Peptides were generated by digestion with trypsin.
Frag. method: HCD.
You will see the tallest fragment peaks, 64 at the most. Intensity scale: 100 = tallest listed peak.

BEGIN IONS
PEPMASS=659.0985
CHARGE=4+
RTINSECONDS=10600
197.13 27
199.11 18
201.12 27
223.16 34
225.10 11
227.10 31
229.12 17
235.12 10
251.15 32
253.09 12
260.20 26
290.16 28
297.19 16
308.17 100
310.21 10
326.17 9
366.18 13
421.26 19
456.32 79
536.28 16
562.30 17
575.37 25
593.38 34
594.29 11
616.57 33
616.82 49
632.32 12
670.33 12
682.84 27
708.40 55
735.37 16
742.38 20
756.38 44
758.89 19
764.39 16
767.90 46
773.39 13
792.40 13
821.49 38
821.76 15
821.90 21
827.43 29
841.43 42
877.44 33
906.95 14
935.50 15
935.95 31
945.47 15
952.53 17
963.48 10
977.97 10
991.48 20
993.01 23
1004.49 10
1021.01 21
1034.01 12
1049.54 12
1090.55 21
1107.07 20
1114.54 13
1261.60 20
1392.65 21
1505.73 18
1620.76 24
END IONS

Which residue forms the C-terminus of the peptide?
K, lysine.

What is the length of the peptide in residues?
23 residues.

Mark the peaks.
y2 at 260.20; y4 at 456.32; y5 at 593.38; y5++ at 297.19; y6 at 708.40; y7 at 821.49; y8 at 952.53; y16++ at 935.50; y17++ at 993.01; y19++ at 1107.07; y21+++ at 821.76; y21++++ at 616.57; b3 at 308.17; b4 at 421.26; b5 at 536.28; b7 at 764.39; b11++ at 632.32; b14++ at 767.90; b15++ at 841.43; b16++ at 906.95; b18++ at 1021.01; b3-H2O at 290.16; b14-H2O++ at 758.89; internal-PV at 197.13; internal-ID-CO at 201.12; internal-HI-CO at 223.16; internal-DH-CO at 225.10; internal-ID at 229.12; internal-HP at 235.12; internal-HI at 251.15; internal-DH at 253.09; internal-PVI at 310.21; internal-HID at 366.18; y21++++ isotope at 616.82

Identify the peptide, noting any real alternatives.
AVHIDLDEVDRLTGFMIDHPVIK - confident